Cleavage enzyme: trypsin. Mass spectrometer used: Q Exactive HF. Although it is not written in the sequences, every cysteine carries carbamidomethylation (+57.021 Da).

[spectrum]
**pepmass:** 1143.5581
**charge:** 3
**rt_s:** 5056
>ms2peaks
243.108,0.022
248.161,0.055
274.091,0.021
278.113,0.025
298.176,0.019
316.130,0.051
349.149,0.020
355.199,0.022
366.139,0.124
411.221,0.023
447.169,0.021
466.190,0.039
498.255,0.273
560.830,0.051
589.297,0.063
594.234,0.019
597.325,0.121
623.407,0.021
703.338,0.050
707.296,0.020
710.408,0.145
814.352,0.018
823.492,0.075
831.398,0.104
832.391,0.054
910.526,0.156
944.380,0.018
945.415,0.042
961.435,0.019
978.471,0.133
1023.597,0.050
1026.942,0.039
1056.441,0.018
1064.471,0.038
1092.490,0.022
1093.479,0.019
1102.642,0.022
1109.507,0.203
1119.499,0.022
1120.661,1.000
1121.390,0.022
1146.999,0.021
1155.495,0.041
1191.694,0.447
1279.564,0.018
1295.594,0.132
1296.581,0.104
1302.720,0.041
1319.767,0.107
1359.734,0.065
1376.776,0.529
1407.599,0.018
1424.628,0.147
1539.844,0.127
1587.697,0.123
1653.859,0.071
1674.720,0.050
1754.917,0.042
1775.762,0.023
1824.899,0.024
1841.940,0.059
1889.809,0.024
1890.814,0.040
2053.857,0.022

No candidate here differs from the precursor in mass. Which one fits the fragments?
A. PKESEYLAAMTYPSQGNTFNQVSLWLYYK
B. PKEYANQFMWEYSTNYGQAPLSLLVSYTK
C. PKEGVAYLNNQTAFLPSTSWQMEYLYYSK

Answer: B
b and y ions with a match: 1 for A, 32 for B and 1 for C.

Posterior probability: 98%
Assignments: y10 at 1120.661, y13 at 1376.776, y11 at 1191.694, y4 at 498.255, b9 at 1109.507, y8 at 910.526, b11 at 1424.628, y6 at 710.408, b8 at 978.471, b10 at 1295.594, y14 at 1539.844, b12 at 1587.697, y5 at 597.325, y12 at 1319.767, b7 at 831.398, y7 at 823.492, y15 at 1653.859, y13-NH3 at 1359.734, b5 at 589.297, y17 at 1841.940, y2 at 248.161, int WE at 316.130, y10++ at 560.830, y9 at 1023.597, b6 at 703.338, b13 at 1674.720, b15++ at 945.415, y16 at 1754.917, y12-NH3 at 1302.720, b15 13C at 1890.814, int YSTN at 466.190, b16++ at 1026.942, int NY at 278.113, b15 at 1889.809, y3 at 411.221, b14 at 1775.762, int NQ at 243.108, b18++ at 1119.499, b3 at 355.199, b9-NH3 at 1092.490, y10-H2O at 1102.642, int MWE at 447.169, int YAN at 349.149, int PLS at 298.176, int FMWE at 594.234, b8-NH3 at 961.435, b11-NH3 at 1407.599